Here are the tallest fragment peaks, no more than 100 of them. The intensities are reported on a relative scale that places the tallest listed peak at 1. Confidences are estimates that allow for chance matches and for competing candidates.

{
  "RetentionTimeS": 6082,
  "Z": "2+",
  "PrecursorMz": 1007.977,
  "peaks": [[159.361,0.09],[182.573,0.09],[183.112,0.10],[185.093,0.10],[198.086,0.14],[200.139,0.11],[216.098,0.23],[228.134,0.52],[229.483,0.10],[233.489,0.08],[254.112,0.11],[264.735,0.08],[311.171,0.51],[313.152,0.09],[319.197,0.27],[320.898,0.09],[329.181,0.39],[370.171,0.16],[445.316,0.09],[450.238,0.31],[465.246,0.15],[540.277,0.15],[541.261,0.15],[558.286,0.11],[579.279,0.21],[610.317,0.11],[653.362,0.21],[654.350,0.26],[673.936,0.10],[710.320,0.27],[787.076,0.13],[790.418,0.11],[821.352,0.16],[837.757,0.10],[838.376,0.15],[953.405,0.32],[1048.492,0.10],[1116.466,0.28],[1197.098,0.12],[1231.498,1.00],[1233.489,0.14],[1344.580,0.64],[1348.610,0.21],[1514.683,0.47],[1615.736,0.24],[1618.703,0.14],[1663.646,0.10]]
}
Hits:
- LNTATGLIDYDQMEMTAK (very high, 99%)
Molecular formula: C85H139N21O31S2; Calculated mass: 2013.9387 Da; Intensity explained: 73%; Cleavages seen: 14 of 17; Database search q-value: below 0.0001; Taxon: Dicentrarchus labrax; Neutral mass: 2013.939 Da; Stretches of unproven order: L1-N2, T16-K18
Interpreted peaks: 198.086 = internal NT-H2O | 200.139 = a2 | 216.098 = internal NT | 228.134 = b2 | 311.171 = b3-H2O | 319.197 = y3 | 329.181 = b3 | 450.238 = y4 | 540.277 = b6-H2O | 541.261 = b6-NH3 | 558.286 = b6 | 579.279 = y5 | 653.362 = b7-H2O | 654.350 = b7-NH3 | 710.320 = y6 | 821.352 = y7-NH3 | 838.376 = y7 | 953.405 = y8 | 1116.466 = y9 | 1231.498 = y10 | 1344.580 = y11 | 1514.683 = y13 | 1615.736 = y14

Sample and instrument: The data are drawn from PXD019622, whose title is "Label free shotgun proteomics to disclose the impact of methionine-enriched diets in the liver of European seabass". Sample: Dicentrarchus labrax. Recorded for this sample: material: liver; time: 85 days of feeding. Enzyme: trypsin. Instrument for these spectra: Q Exactive.